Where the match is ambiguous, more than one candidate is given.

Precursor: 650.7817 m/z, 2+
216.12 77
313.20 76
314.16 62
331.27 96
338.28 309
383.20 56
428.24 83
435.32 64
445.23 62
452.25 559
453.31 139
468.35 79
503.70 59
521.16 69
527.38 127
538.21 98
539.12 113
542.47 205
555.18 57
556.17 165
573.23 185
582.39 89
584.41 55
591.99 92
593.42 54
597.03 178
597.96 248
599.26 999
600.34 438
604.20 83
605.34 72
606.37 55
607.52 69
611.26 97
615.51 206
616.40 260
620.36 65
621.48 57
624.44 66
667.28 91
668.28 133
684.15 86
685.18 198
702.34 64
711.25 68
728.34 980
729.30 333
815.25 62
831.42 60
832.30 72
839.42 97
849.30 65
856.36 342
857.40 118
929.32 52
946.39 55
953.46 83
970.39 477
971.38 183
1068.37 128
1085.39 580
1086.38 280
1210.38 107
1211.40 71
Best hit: TNDNQEFNYR (confidence 0.99)
PTMs: none
Formula: C54H77N17O21
Theoretical neutral mass: 1299.5480 Da
Precursor mass error: +0.7 ppm
Explained intensity: 71%
Bond coverage: 7 of 9
Protein match: RE62495p (SmydA-9, Q8SYH2)
Order not fixed by the main ion series: T1-N2, Y9-R10
Ions assigned:
216.12: b2
313.20: b3-H2O
331.27: b3
338.28: y2
428.24: b4-NH3
435.32: y3-NH3
445.23: b4
452.25: y3
453.31: y3 13C
555.18: b5-H2O
556.17: b5-NH3
573.23: b5
599.26: y4
600.34: y4 13C
684.15: b6-H2O
685.18: b6-NH3
702.34: b6
711.25: y5-NH3
728.34: y5
729.30: y5 13C
831.42: b7-H2O
832.30: b7-NH3
839.42: y6-NH3
849.30: b7
856.36: y6
857.40: y6 13C
946.39: b8-NH3
953.46: y7-NH3
970.39: y7
971.38: y7 13C
1068.37: y8-NH3
1085.39: y8
1086.38: y8 13C

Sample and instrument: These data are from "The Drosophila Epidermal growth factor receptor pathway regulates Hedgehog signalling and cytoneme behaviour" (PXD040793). Sample: Drosophila melanogaster. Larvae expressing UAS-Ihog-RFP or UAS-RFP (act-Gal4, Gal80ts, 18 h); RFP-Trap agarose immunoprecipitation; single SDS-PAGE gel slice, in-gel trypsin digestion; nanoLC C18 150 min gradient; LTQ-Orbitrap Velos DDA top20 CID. Recorded for this sample: material: whole larvae; genotype: act-Gal4, Gal80ts > UAS-Ihog-RFP; treatment: RFP-Trap pull-down of Ihog-RFP; time: 18 h transgene expression; extract: RFP-Trap immunoprecipitate. Digestion enzyme: trypsin. Instrument = LTQ Orbitrap Velos; fragmentation = CID. Fragments were measured at unit resolution, so match them within 0.5 m/z.